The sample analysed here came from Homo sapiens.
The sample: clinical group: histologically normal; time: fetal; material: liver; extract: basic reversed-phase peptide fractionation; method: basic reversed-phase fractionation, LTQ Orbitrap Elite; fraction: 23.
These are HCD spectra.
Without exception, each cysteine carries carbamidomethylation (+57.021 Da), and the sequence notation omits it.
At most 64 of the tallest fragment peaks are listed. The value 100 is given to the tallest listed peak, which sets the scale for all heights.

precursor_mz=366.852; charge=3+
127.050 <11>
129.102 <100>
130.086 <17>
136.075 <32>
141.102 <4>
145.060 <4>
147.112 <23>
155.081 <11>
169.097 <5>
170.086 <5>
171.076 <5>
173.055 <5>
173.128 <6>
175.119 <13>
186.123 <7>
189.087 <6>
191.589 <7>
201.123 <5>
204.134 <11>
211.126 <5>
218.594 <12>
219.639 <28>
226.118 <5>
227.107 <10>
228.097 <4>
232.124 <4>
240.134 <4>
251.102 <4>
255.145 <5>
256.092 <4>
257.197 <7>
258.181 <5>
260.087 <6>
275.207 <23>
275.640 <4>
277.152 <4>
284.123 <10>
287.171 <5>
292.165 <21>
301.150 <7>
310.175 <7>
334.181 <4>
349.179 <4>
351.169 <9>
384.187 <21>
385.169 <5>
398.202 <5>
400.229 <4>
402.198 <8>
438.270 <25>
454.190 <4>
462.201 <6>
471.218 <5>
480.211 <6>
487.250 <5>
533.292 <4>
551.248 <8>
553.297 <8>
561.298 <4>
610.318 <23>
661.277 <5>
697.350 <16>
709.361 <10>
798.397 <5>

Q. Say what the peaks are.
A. 147.112 -> y1 +K, 275.207 -> y2 +K, 438.270 -> y3 +Y, 219.639 -> y3 2+, 553.297 -> y4 +D, 277.152 -> y4 2+, 610.318 -> y5 +G, 697.350 -> y6 +S, 349.179 -> y6 2+, 798.397 -> y7 +T, 186.123 -> b2 +KG, 301.150 -> b3 +D, 402.198 -> b4 +T, 661.277 -> b7 +SGD, 129.102 -> y1-H2O, 130.086 -> y1-NH3, 257.197 -> y2-H2O, 258.181 -> y2-NH3, 211.126 -> y3-NH3 2+, 169.097 -> b2-NH3, 284.123 -> b3-NH3, 384.187 -> b4-H2O, 385.169 -> b4-NH3, 471.218 -> b5-H2O, 127.050 -> int. SG-H2O, 145.060 -> int. SG, 171.076 -> int. TS-H2O, 173.055 -> int. GD, 189.087 -> int. TS, 260.087 -> int. SGD, 292.165 -> int. YK, 136.075 -> imm. Y

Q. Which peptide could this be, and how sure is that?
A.
- KGDTSGDYKK (99%)

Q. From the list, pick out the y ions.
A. y1, y2, y3, y4, y5, y6 and y7.